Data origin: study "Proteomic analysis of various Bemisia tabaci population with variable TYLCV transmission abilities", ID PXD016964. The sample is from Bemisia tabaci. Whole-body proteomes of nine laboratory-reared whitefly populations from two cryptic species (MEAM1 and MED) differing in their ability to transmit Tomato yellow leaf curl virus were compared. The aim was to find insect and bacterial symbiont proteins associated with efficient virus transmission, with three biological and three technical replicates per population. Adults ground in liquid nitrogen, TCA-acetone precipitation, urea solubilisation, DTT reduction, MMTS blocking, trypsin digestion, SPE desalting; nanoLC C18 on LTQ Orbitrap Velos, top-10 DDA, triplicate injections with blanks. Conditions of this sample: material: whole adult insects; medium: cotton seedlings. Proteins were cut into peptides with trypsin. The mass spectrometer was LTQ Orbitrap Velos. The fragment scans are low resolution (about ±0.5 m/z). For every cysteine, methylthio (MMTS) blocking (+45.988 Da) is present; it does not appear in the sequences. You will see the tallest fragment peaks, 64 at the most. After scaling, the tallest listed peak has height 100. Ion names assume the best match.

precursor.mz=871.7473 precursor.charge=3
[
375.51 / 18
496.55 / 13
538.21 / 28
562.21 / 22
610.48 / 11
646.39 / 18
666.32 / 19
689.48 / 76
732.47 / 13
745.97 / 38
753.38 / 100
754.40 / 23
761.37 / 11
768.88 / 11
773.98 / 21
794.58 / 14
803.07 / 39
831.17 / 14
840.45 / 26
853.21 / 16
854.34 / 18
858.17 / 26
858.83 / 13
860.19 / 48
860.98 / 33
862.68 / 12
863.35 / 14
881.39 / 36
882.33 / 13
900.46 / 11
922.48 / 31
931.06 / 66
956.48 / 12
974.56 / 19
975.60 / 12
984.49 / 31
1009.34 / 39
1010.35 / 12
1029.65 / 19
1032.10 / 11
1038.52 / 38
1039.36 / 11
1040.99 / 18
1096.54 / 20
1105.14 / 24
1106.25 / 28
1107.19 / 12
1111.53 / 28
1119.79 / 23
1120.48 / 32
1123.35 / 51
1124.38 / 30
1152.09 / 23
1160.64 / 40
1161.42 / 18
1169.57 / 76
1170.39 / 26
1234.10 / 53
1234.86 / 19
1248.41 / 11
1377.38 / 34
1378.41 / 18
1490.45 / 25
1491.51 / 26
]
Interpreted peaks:
753.38  y6
689.48  b11++
931.06  b15++
1234.10  b20++
1123.35  y9
1009.34  y8
803.07  b13++
745.97  b12++
1038.52  b17++
881.39  y7
1377.38  b11
1120.48  b18++
984.49  y16++
1124.38  y9 isotope
538.21  y4
1491.51  b12 isotope
1490.45  b12
1105.14  y18++
754.40  y6 isotope
562.21  y9++
974.56  b16++
666.32  y5
1378.41  b11 isotope
646.39  b5
1040.99  y17++
863.35  y7-H2O
882.33  y7 isotope
1010.35  y8 isotope
761.37  b6
1248.41  b10
1032.10  y17-H2O++
Potential peptides:
#1 LYQQLDDKDEEINQQSQYVEK (prob. 0.99)
Molecular formula: C112H173N29O43
Calculated monoisotopic mass: 2612.2242 Da
Intensity explained: 58%
Bonds covered: 14 of 20
Protein: Kinesin-like protein (BEMITA_LOCUS9268, A0A9P0ADR2)
Protein positions: 442-462
Observed mass: 2612.220 Da
Order taken from the database: L1-Q3, D7-E10, V19-E20